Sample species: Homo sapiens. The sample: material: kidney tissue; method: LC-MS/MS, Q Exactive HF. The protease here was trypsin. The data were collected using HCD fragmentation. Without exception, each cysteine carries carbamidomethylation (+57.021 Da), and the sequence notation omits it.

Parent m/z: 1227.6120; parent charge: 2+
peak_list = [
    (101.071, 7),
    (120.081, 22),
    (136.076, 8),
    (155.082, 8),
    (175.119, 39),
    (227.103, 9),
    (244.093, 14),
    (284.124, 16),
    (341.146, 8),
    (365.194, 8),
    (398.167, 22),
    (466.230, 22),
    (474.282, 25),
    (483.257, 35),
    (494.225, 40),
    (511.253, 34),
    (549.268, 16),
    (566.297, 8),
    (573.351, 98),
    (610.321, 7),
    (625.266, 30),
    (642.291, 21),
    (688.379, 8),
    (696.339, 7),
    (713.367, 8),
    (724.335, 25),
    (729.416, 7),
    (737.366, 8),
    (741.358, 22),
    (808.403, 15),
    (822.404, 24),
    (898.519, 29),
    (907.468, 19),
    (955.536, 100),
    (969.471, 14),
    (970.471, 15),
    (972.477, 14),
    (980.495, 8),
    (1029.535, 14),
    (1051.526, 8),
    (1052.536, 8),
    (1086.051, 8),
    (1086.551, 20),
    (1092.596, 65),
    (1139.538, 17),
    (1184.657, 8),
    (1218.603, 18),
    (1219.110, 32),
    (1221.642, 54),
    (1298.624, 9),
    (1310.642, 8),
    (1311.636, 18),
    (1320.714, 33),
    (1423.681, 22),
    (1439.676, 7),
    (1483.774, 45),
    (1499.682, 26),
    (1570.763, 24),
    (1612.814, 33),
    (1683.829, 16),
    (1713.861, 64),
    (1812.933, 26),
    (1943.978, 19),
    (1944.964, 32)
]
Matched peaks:
136.076 → Imm-Y
155.082 → b2
175.119 → y1
227.103 → int PE
244.093 → int EN
284.124 → b3
341.146 → int PEN
398.167 → b4
474.282 → y3
483.257 → a5
494.225 → b5-NH3
511.253 → b5
573.351 → y4
625.266 → b6-NH3
642.291 → b6
688.379 → y5
713.367 → a7
724.335 → b7-NH3
741.358 → b7
898.519 → y7
955.536 → y8
1086.051 → y18(2+)
1086.551 → y18(2+) iso1
1092.596 → y9
1218.603 → parent-H2O(2+)
1219.110 → parent-NH3(2+)
1221.642 → y10
1320.714 → y11
1483.774 → y12
1499.682 → b13
1612.814 → y13
1713.861 → y14
1812.933 → y15
1943.978 → y16
Candidates:
- GPENIMVTEYVEHGPLDVWLR	0.99
Modifications: none; Molecular formula: C111H168N28O33S; Calculated monoisotopic mass: 2453.2049 Da; Mass error: +1.8 ppm; Share of listed intensity explained: 72%; Measured neutral mass: 2453.209 Da; Order taken from the database: G1-P2, P15-L16, W19-L20